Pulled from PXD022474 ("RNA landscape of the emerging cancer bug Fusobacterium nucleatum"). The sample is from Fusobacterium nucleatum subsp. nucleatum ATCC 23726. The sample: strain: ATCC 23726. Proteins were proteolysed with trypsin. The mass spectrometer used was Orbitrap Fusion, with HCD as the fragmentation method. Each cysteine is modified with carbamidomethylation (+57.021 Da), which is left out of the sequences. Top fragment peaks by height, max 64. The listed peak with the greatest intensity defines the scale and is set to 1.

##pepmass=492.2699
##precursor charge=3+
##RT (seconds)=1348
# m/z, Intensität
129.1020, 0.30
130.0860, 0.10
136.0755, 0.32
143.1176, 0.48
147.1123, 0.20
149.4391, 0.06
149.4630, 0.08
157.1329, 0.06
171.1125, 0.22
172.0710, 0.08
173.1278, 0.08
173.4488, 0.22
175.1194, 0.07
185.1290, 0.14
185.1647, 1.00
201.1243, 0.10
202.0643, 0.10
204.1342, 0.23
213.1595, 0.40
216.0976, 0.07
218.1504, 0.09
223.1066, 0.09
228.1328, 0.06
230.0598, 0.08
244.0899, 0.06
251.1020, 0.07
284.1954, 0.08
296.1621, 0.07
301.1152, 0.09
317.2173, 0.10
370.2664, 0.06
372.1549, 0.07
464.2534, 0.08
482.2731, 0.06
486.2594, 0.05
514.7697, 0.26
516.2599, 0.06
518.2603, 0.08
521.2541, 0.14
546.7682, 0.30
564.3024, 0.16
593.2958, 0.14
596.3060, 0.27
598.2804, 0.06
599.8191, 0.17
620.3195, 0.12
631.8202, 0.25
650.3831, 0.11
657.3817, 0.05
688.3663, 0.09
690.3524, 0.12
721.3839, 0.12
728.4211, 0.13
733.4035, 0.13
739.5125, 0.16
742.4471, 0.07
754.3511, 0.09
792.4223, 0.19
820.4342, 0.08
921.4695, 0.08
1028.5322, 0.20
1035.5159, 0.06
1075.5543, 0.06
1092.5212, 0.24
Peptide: VLAVGNEAKEM[Oxidation]LGK
Confidence: very high, 99%
Mods: oxidation on M11 | Formula: C63H111N17O21S | Calculated mass: 1473.7861 Da | Bond coverage: 13 of 13 | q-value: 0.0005 | Source protein: Cell shape-determining protein MreB (ppx2, D5RB70) | Protein positions: 48-61 | Organism: Fusobacterium nucleatum | Neutral mass: 1473.788 Da | Order not fixed by the main ion series: none
Fragment ions: {"129.1020": "y1-H2O", "130.0860": "y1-NH3", "143.1176": "int(AV-CO)", "147.1123": "y1", "157.1329": "int(LA-CO)", "171.1125": "int(AV)", "172.0710": "int(GN)", "185.1290": "int(LA)", "185.1647": "a2", "204.1342": "y2", "213.1595": "b2", "228.1328": "int(AVG)", "284.1954": "b3", "301.1152": "int(GNE)", "317.2173": "y3", "464.2534": "y4", "486.2594": "precursor-H2O+++", "514.7697": "y10-CH4SO++", "518.2603": "y9++", "546.7682": "y10++", "564.3024": "y11-CH4SO++", "593.2958": "y5", "596.3060": "y11++", "631.8202": "y12++", "688.3663": "y13++", "721.3839": "y6", "792.4223": "y7", "921.4695": "y8", "1028.5322": "y10-CH4SO", "1035.5159": "y9", "1092.5212": "y10"}
Probable co-eluting peptide: YSLVSSEAK, 2+, precursor 492.26. Ions: y2 218.1504, b2 251.1020, y5 521.2541, y6 620.3195, y7 733.4035, y8 820.4342